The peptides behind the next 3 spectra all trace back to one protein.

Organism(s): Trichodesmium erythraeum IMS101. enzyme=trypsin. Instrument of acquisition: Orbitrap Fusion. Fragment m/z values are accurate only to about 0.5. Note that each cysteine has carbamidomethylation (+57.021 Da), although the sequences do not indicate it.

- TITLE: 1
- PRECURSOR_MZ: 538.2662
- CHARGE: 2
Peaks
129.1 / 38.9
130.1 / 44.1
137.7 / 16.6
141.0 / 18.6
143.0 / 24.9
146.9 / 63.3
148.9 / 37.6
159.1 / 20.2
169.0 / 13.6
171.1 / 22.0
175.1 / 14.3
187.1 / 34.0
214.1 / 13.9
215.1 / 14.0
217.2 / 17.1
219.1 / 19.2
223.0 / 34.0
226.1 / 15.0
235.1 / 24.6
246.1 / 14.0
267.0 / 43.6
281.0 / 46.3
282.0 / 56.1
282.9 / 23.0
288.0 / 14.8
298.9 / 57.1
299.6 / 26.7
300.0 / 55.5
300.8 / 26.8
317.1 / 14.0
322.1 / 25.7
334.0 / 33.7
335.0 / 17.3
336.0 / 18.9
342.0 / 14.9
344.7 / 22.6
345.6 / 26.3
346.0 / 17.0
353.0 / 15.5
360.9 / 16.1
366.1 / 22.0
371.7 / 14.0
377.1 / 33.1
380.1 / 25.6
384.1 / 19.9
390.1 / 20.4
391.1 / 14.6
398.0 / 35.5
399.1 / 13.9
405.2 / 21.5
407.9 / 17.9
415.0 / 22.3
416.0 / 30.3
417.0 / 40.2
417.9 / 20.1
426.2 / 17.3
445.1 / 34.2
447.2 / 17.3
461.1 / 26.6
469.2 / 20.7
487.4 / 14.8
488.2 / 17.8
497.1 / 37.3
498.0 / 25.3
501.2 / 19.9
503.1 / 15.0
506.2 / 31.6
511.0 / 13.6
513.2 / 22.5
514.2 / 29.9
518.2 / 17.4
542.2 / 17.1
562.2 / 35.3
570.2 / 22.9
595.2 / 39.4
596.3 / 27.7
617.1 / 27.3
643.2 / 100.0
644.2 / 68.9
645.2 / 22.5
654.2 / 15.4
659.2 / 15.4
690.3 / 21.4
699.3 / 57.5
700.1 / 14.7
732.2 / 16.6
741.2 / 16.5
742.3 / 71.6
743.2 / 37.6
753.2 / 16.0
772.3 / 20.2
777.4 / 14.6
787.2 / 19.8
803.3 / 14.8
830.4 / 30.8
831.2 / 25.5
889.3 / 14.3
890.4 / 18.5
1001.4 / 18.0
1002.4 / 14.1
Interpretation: ADFVHEMVK 99%
Peak identities:
643.2,y5
742.3,y6
146.9,y1
699.3,b6
129.1,y1-H2O
743.2,y6 iso1
445.1,y7^2
187.1,b2
334.0,b3
377.1,y3
506.2,y4
830.4,b7
322.1,y5^2
570.2,b5
159.1,a2
488.2,y4-H2O
700.1,b6 iso1
889.3,y7
371.7,y6^2
246.1,y2
169.0,b2-H2O

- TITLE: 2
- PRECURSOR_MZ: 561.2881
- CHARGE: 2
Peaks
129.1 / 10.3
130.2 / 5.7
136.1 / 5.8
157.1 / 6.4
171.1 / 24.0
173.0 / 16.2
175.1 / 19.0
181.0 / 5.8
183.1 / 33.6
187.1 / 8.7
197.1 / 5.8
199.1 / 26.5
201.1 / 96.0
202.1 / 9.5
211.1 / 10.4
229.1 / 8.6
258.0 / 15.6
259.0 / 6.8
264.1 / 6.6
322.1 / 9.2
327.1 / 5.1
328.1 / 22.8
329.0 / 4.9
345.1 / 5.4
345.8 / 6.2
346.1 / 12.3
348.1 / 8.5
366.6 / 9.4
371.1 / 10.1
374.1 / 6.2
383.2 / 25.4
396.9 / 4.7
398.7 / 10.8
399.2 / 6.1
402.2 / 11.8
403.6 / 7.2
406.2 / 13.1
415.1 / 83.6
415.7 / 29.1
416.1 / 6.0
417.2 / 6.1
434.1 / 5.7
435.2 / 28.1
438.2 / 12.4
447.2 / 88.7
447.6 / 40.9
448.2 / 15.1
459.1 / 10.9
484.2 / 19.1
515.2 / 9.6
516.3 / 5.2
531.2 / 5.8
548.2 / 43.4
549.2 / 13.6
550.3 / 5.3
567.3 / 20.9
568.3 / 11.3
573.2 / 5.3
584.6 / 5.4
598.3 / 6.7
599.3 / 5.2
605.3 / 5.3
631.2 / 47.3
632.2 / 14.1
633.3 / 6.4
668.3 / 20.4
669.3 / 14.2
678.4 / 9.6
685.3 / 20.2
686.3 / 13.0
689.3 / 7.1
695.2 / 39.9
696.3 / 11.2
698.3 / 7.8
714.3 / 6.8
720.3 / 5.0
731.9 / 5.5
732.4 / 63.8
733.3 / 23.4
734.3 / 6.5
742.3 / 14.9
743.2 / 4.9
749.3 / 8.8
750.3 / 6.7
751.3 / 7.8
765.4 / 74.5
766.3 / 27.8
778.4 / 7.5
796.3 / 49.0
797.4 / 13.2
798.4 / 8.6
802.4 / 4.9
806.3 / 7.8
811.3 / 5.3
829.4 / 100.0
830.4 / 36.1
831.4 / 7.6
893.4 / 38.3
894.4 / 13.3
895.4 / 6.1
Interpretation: EVPTM(+15.99)LLM(+15.99)R 99%
Peak identities:
201.1,a2
447.2,y7^2
796.3,y6
548.2,y4
695.2,y5
893.4,y7
435.2,y3
175.1,y1
549.2,y4 iso1
894.4,y7 iso1
797.4,y6 iso1
696.3,y5 iso1
398.7,y6^2
211.1,b2-H2O
322.1,y2
229.1,b2
348.1,y5^2
778.4,y6-H2O
157.1,y1-H2O
417.2,y3-H2O
531.2,y4-NH3

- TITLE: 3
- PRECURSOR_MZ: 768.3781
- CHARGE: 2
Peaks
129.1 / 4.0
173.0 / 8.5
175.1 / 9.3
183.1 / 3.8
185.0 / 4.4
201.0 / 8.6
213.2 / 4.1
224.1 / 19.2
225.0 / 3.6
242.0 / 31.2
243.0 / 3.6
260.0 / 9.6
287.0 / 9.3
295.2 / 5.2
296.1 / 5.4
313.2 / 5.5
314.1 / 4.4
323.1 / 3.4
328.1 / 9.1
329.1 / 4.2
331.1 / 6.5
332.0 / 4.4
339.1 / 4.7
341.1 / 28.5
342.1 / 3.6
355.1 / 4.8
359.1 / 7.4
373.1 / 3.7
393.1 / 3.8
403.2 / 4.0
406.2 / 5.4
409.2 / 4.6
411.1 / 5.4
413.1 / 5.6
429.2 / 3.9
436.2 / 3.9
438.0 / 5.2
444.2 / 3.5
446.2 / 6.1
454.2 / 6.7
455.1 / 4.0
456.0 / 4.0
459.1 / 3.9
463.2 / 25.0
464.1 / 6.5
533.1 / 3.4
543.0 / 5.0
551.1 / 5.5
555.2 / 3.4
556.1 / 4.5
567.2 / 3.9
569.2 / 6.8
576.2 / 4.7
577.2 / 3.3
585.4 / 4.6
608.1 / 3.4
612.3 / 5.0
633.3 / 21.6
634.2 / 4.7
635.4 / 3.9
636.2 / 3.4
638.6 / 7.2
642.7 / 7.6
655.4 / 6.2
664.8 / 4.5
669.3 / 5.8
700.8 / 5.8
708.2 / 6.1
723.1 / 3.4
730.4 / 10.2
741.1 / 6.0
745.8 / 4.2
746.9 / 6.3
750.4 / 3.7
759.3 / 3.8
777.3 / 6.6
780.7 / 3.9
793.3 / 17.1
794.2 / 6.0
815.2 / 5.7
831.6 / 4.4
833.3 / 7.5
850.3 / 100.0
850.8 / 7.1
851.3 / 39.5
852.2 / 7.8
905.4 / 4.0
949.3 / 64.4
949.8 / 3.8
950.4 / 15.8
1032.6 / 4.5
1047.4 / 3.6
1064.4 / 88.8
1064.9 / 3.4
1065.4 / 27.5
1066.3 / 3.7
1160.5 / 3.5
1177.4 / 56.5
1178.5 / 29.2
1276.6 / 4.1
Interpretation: GTTVLDVGCGIGGSSR 99%
Peak identities:
850.3,y9
1064.4,y11
949.3,y10
1177.4,y12
242.0,b3-H2O
1178.5,y12 iso1
341.1,b4-H2O
463.2,y5
633.3,y7
793.3,y8
260.0,b3
175.1,y1
833.3,y9-NH3
359.1,b4
569.2,b6-H2O
454.2,b5-H2O
464.1,y5 iso1
446.2,y5-NH3
794.2,y8 iso1
406.2,y4
634.2,y7 iso1
576.2,y6
1276.6,y13
1047.4,y11-NH3
444.2,a5
1160.5,y12-NH3

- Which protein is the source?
  Methyltransferase type 11 (Tery_2173, Q113B9).

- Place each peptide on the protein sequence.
  ADFVHEMVK (74-82), GTTVLDVGCGIGGSSR (92-107), EVPTMLLMR (285-293).

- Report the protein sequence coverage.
  10% coverage, from 34 of 328 residues.